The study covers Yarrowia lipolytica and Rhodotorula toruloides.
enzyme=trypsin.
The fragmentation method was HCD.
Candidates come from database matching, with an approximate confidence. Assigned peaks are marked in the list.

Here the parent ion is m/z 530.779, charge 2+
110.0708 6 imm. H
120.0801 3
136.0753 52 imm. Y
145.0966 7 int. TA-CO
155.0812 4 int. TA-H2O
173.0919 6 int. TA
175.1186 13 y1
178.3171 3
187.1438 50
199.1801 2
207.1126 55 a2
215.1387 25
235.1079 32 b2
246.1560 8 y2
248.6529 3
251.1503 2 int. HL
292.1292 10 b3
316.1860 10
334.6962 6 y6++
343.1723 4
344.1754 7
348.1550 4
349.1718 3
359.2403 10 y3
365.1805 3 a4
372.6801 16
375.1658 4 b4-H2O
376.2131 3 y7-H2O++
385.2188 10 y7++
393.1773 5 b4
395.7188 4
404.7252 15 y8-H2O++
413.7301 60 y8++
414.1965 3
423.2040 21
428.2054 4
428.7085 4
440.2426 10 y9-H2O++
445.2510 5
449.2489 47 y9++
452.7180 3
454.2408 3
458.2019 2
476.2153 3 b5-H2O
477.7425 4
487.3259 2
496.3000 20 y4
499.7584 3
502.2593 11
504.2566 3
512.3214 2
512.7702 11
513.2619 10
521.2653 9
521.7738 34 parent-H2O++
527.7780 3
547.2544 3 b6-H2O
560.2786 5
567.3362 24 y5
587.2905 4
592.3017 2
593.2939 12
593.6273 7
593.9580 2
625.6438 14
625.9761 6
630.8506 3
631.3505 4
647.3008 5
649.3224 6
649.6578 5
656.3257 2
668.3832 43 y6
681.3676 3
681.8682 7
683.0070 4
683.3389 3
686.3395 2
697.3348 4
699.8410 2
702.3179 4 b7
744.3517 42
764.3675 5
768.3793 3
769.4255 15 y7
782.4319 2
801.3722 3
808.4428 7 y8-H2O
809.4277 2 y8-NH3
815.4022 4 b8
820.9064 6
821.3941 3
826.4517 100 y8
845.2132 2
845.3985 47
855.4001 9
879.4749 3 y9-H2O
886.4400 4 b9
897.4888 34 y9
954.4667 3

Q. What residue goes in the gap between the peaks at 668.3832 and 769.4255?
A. The residue matching the gap of 101.0423 is threonine (T), residue mass 101.0477.

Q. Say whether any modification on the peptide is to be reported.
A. No, none to report.

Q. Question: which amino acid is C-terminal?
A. R (arginine).

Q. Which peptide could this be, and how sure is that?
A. YAGTTAHLAR
Confidence: 99%

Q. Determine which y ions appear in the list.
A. y1, y2, y3, y4, y5, y6, y7, y8 and y9.

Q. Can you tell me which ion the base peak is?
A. m/z: 826.4517 | Ion: y8 | Description: the last 8 residues (GTTAHLAR), charge 1+